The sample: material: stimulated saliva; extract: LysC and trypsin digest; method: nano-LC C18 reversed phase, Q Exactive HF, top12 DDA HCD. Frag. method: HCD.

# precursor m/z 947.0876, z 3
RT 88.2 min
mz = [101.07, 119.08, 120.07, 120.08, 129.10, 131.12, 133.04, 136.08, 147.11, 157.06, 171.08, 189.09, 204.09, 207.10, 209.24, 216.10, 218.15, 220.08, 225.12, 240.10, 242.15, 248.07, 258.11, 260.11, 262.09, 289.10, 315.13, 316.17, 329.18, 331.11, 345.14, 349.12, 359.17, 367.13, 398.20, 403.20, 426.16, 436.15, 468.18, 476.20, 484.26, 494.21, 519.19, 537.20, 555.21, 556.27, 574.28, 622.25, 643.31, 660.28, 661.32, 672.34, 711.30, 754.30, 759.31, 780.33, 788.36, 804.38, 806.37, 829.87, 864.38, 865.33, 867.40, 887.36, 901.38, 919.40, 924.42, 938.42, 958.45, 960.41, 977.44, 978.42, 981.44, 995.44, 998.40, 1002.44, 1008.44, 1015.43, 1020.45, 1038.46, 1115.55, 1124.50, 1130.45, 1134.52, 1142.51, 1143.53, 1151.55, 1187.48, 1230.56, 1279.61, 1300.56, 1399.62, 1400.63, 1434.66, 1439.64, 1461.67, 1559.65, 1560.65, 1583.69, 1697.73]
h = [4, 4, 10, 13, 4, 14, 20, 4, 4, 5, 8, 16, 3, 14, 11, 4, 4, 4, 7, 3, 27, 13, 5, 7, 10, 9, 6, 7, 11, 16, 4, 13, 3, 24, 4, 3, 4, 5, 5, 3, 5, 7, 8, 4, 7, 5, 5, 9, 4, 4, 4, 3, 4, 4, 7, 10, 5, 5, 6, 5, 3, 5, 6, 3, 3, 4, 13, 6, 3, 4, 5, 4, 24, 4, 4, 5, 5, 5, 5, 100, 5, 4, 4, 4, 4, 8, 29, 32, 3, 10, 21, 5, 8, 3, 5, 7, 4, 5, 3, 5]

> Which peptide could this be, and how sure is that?
LQSSSASYGGGFGGGSC(+57.02)QLGGGRGVSTC(+57.02)ST [0.99]

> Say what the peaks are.
120.07 = y1, 207.10 = y2, 367.13 = y3, 468.18 = y4, 555.21 = y5, 711.30 = y7, 867.40 = y8, 924.42 = y9, 981.44 = y10, 1038.46 = y11, 1151.55 = y12, 1279.61 = y13, 1439.64 = y14, 1583.69 = y16, 1697.73 = y18, 1008.44 = y22^2+, 242.15 = b2, 329.18 = b3, 574.28 = b6, 661.32 = b7, 938.42 = b10, 995.44 = b11, 1142.51 = b12, 1560.65 = b17, 189.09 = y2-H2O, 349.12 = y3-H2O, 537.20 = y5-H2O, 1020.45 = y11-H2O, 1134.52 = y12-NH3, 225.12 = b2-NH3, 398.20 = b4-H2O, 556.27 = b6-H2O, 643.31 = b7-H2O, 806.37 = b8-H2O, 864.38 = b9-NH3, 977.44 = b11-H2O, 978.42 = b11-NH3, 1124.50 = b12-H2O, 216.10 = internal QS, 220.08 = internal SC(+57.02)-CO, 248.07 = internal SC(+57.02), 262.09 = internal TC(+57.02), 289.10 = internal C(+57.02)Q, 101.07 = imm Q, 120.08 = imm F, 133.04 = imm C(cam), 136.08 = imm Y

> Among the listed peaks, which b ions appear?
b2, b3, b6, b7, b10, b11, b12 and b17.

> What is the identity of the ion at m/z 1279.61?
m/z 1279.61 is identified as y13, representing the last 13 residues (QLGGGRGVSTCST), charge 1+.